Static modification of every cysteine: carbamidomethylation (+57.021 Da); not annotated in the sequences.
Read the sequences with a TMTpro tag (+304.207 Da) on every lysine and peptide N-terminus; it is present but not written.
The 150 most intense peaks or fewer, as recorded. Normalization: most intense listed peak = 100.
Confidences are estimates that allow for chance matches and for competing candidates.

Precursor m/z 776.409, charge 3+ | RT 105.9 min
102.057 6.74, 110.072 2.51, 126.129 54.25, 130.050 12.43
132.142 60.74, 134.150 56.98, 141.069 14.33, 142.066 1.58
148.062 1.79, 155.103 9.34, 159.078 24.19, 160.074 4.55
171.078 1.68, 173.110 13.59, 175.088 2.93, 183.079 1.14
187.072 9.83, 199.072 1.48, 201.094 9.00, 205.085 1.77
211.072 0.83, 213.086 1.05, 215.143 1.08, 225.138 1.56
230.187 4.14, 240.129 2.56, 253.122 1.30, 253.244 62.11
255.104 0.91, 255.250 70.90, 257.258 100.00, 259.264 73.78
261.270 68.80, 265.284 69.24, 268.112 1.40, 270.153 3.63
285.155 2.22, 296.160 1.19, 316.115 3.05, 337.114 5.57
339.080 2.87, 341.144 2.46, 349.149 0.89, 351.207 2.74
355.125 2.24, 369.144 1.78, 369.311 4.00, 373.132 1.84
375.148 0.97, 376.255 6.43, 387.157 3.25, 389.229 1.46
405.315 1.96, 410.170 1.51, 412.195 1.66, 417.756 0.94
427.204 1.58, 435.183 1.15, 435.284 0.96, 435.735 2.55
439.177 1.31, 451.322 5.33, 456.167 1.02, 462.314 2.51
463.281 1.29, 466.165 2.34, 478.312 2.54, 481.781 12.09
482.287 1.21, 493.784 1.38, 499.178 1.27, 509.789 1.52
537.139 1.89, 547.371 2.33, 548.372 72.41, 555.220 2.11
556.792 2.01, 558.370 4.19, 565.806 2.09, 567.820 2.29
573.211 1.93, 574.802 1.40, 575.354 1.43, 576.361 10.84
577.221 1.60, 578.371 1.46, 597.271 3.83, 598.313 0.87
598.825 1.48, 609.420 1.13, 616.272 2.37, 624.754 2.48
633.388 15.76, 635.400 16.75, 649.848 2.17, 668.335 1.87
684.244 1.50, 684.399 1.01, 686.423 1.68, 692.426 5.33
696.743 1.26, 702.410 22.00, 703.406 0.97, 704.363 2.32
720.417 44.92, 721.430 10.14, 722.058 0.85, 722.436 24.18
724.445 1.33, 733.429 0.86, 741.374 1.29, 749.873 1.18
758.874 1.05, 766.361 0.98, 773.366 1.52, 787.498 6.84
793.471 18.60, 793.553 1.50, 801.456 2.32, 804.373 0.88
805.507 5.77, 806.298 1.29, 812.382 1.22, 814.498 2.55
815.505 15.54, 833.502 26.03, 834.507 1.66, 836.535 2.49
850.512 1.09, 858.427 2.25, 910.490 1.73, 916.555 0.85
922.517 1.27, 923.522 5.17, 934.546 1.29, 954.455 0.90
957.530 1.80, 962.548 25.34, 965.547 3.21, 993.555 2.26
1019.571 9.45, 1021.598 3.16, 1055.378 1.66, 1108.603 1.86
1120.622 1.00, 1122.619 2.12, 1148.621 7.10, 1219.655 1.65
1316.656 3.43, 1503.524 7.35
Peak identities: 451.322 y1 +K, 548.372 y2 +P, 635.400 y3 +S, 722.436 y4 +S, 793.471 y5 +A, 922.517 y6 +E, 993.555 y7 +A, 376.255 b1 +A, 463.281 b2 +S, 576.361 b3 +L, 633.388 b4 +G, 720.417 b5 +S, 833.502 b6 +L, 962.548 b7 +E, 1019.571 b8 +G, 1148.621 b9 +E, 1219.655 b10 +A, 702.410 b5-H2O, 815.505 b6-H2O, 1316.656 b11-H2O, 435.284 a2, 692.426 a5, 805.507 a6, 934.546 a7, 1120.622 a9, 316.115 internal-EGE, 373.132 internal-GEAD, 375.148 internal-EASS, 126.129 reporter, 132.142 reporter, 134.150 reporter, 834.507 b6+i
Leading candidate: ASLGSLEGEADAEASSPK
ID confidence: secure, 99%
Other candidates: none found
Share of listed intensity explained: 40%; Bond coverage: 17 of 17; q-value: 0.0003

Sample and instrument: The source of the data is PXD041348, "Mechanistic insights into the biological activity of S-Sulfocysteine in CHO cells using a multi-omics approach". Sampled organism(s): Cricetulus griseus. Sample conditions: run type: fraction series; strain: CHO-K1 GS; material: cells; extract: tryptic peptides, high pH reversed-phase fraction; fraction: fraction 1. Protease: trypsin. Instrument for these spectra: timsTOF Pro.